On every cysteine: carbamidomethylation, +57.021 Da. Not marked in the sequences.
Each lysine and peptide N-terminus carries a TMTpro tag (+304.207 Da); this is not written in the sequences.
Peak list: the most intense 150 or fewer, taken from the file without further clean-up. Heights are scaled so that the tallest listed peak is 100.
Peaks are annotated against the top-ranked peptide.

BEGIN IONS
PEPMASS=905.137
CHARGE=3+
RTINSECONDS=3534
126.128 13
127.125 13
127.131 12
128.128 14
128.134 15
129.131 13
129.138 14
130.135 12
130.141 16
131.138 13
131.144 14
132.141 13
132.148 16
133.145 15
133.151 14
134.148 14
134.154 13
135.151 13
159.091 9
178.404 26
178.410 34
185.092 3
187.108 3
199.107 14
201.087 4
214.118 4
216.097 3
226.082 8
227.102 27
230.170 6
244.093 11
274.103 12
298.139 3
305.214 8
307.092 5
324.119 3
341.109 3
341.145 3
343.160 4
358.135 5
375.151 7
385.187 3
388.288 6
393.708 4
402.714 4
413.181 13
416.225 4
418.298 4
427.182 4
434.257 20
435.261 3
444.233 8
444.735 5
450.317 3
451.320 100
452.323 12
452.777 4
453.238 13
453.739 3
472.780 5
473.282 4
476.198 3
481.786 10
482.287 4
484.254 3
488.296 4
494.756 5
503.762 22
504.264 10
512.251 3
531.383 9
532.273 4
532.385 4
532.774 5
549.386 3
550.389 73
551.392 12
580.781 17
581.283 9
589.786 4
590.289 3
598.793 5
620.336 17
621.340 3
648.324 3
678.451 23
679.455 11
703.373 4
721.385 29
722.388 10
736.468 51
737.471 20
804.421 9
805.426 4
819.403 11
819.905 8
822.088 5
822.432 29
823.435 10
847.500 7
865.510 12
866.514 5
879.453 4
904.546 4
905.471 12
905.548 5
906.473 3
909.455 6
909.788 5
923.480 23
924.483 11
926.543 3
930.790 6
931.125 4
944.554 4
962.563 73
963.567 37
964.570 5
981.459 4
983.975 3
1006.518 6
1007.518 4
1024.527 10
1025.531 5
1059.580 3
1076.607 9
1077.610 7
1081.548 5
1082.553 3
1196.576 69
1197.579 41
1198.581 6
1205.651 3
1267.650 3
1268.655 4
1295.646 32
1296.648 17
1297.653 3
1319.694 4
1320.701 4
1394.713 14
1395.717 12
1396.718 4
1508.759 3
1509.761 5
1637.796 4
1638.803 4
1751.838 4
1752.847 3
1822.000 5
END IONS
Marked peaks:
451.320	y1
550.389	y2
736.468	y3
865.510	y4
962.563	y5
481.786	y5^2
1076.607	y6
1205.651	y7
1319.694	y8
434.257	b1
620.336	b2
721.385	b3
822.432	b4
923.480	b5
1024.527	b6
1081.548	b7
1196.576	b8
1295.646	b9
1394.713	b10
1508.759	b11
1637.796	b12
1751.838	b13
847.500	y4-H2O
944.554	y5-H2O
472.780	y5-H2O^2
1059.580	y6-NH3
703.373	b3-H2O
804.421	b4-H2O
1006.518	b6-H2O
1267.650	a9
199.107	int(PE-CO)
214.118	int(VN)
216.097	int(NE-CO)
226.082	int(NE-H2O)
227.102	int(PE)
244.093	int(NE)
274.103	int(TGD)
341.145	int(ENP)
343.160	int(VNE)
358.135	int(NEN)
375.151	int(TTGD)
413.181	int(PEW)
512.251	int(PEWV)
159.091	imm(W)
305.214	cleaved tag
126.128	tag reporter
127.125	tag reporter
127.131	tag reporter
128.128	tag reporter
128.134	tag reporter
129.131	tag reporter
129.138	tag reporter
130.135	tag reporter
130.141	tag reporter
131.138	tag reporter
131.144	tag reporter
132.141	tag reporter
132.148	tag reporter
133.145	tag reporter
133.151	tag reporter
134.148	tag reporter
134.154	tag reporter
135.151	tag reporter
435.261	b1 M+1
452.323	y1 M+1
473.282	y5-H2O^2 M+1
482.287	y5^2 M+1
551.392	y2 M+1
621.340	b2 M+1
722.388	b3 M+1
737.471	y3 M+1
805.426	b4-H2O M+1
823.435	b4 M+1
866.514	y4 M+1
924.483	b5 M+1
963.567	y5 M+1
964.570	y5 M+2
1007.518	b6-H2O M+1
1025.531	b6 M+1
1077.610	y6 M+1
1082.553	b7 M+1
1197.579	b8 M+1
1198.581	b8 M+2
1268.655	a9 M+1
1296.648	b9 M+1
1297.653	b9 M+2
1320.701	y8 M+1
1395.717	b10 M+1
1396.718	b10 M+2
1638.803	b12 M+1
1752.847	b13 M+1
Proposed sequence: EWTTTTGDVVNENPEWVK
Confidence in the match: near certain, 99%
PTMs: only the fixed ones
Elemental formula: C109[13C]14H187N25[15N]4O39
Calculated monoisotopic mass: 2712.3892 Da
Explained intensity: 76%
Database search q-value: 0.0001
Protein's organism: Homo sapiens
Precursor neutral mass: 2712.389 Da
Residues the ladder does not order: none

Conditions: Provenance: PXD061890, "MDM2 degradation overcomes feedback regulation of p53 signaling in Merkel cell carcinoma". Sample from Homo sapiens. Proteolysis was carried out with trypsin. Mass spectrometer Orbitrap Fusion Lumos, fragmentation HCD.